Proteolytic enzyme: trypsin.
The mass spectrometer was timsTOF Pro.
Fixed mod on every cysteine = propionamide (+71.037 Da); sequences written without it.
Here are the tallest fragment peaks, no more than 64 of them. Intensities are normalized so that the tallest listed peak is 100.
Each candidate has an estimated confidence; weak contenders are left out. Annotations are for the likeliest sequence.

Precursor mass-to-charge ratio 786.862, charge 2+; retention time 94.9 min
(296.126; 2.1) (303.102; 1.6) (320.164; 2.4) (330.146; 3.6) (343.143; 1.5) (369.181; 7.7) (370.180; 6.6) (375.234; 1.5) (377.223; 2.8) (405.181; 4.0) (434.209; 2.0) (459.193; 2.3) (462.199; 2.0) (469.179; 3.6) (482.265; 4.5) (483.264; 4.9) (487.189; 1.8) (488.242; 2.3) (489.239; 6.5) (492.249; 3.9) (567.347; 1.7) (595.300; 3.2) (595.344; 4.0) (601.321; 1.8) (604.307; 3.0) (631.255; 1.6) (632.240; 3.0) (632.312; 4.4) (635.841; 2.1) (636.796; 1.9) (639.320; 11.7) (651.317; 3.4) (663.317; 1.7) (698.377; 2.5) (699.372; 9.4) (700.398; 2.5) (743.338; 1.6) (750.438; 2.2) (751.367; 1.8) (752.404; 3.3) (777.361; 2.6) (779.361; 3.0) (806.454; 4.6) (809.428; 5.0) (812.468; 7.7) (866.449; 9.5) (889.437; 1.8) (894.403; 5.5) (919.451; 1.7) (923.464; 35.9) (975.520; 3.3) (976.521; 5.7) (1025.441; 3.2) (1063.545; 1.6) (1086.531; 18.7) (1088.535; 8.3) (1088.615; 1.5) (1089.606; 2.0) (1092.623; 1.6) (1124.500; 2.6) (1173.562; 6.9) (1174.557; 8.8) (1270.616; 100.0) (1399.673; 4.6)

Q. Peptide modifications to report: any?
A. Yes: acetylation on the N-terminus.

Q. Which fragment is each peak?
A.
m/z 377.223: y3
m/z 492.249: y4
m/z 639.320: y5
m/z 752.404: y6
m/z 809.428: y7
m/z 866.449: y8
m/z 923.464: y9
m/z 1086.531: y10
m/z 1173.562: y11
m/z 1270.616: y12
m/z 1399.673: y13
m/z 303.102: b2
m/z 487.189: b4
m/z 469.179: b4-H2O
m/z 632.240: b5-H2O
m/z 459.193: a4
m/z 405.181: int PSYG
m/z 462.199: int PSYGG
m/z 1174.557: y11 13C

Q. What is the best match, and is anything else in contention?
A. [+42.0106]-MEPSYGGGLFDMVK (0.99)